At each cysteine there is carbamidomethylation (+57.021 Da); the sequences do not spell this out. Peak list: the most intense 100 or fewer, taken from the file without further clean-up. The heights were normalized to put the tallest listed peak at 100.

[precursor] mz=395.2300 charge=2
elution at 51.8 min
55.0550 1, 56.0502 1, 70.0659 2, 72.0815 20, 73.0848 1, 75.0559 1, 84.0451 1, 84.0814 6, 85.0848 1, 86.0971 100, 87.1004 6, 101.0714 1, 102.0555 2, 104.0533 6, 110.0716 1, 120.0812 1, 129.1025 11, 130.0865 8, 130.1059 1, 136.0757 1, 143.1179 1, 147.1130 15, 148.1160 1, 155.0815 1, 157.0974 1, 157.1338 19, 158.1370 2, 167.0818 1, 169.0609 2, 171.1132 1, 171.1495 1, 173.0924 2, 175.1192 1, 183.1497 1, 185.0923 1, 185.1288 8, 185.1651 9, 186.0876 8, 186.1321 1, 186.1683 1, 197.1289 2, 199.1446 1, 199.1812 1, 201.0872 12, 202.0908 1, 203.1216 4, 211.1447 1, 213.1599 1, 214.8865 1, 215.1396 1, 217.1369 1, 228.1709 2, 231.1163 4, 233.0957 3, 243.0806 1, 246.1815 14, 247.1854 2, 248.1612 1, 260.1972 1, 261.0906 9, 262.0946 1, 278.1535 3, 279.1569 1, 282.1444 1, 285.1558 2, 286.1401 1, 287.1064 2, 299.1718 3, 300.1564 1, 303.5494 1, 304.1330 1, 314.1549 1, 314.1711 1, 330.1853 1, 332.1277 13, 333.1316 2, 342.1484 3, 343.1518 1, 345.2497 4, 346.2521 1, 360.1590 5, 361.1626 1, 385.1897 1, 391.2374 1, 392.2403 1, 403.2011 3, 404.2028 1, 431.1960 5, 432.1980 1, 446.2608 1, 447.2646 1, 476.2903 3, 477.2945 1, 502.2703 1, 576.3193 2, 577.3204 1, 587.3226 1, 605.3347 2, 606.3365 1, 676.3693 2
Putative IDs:
1. LAEMVVK | 0.99
Formula: C35H64N8O10S; Calculated mass: 788.4466 Da; Measured neutral mass: 788.445 Da; Cleavage: one end was not made by the enzyme; Order taken from the database: none
What each peak is: immonium L/I at 86.0971; immonium V at 72.0815; a2 at 157.1338; y1 at 147.1130; y2 at 246.1815; internal-AEM at 332.1277; internal-AE at 201.0872; y1-H2O at 129.1025; internal-EM at 261.0906; y1-NH3 at 130.0865; b2 at 185.1288; immonium L/I iso1 at 87.1004; immonium K-NH3 at 84.0814; immonium M at 104.0533; internal-EMV at 360.1590; internal-AEMV at 431.1960; internal-MV-CO at 203.1216; y3 at 345.2497; internal-MV at 231.1163; internal-EM-CO at 233.0957; y4 at 476.2903; internal-EMV-H2O at 342.1484; y5 at 605.3347; y6 at 676.3693; internal-AEM iso1 at 333.1316; immonium E at 102.0555; y2-H2O at 228.1709; internal-AE-CO at 173.0924; a2 iso1 at 158.1370; y2 iso1 at 247.1854; b3 at 314.1711; immonium V iso1 at 73.0848; immonium E-H2O at 84.0451; internal-VV-CO at 171.1495; y1 iso1 at 148.1160; internal-AEMV iso1 at 432.1980; internal-EM iso1 at 262.0946; b2 iso1 at 186.1321; y5 iso1 at 606.3365; internal-EM-H2O at 243.0806; internal-VV at 199.1446; y1-H2O iso1 at 130.1059; internal-EMV iso1 at 361.1626; internal-MVV at 330.1853; y5-H2O at 587.3226; internal-AE iso1 at 202.0908; internal-EMV-H2O iso1 at 343.1518; y4 iso1 at 477.2945; y3 iso1 at 346.2521; immonium K-NH3 iso1 at 85.0848

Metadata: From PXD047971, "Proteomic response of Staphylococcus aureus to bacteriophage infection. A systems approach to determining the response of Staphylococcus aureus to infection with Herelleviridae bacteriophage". Sample from Staphylococcus aureus. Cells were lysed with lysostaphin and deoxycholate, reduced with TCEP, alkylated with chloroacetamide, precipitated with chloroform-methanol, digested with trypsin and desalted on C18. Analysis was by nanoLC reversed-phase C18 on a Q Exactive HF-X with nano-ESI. Cleavage enzyme: trypsin.